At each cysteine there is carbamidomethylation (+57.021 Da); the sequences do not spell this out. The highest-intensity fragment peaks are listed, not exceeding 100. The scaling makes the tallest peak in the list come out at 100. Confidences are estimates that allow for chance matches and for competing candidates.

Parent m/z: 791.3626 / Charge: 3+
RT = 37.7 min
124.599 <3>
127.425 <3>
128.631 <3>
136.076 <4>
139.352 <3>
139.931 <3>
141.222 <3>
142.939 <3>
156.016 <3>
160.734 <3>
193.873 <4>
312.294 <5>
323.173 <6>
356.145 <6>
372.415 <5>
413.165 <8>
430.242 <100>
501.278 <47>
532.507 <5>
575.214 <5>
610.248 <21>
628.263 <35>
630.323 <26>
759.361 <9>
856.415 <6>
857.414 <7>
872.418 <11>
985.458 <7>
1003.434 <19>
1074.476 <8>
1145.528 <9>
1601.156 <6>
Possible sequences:
1. GPEESQPPQLYAADEEEAPGTR picked at isotope +1	probable
Modified residues: none
Molecular formula: C100H151N27O40
Monoisotopic mass: 2370.0612 Da
Backbone bonds with an ion: 9 of 21
Species: Homo sapiens
Neutral mass: 2371.066 Da (M+1 peak)
Assignments:
m/z 430.242: y4+
m/z 501.278: y5+
m/z 630.323: y6+
m/z 759.361: y7+
m/z 1003.434: y9+
m/z 1074.476: y10+
m/z 1145.528: y11+
m/z 872.418: y16++
m/z 413.165: b4+
m/z 628.263: b6+
m/z 610.248: b6-H2O+
m/z 323.173: internal QPP
m/z 356.145: internal PEE
m/z 136.076: imm(Y)

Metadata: The sample is from Homo sapiens. Digested with trypsin. Frag. method: HCD.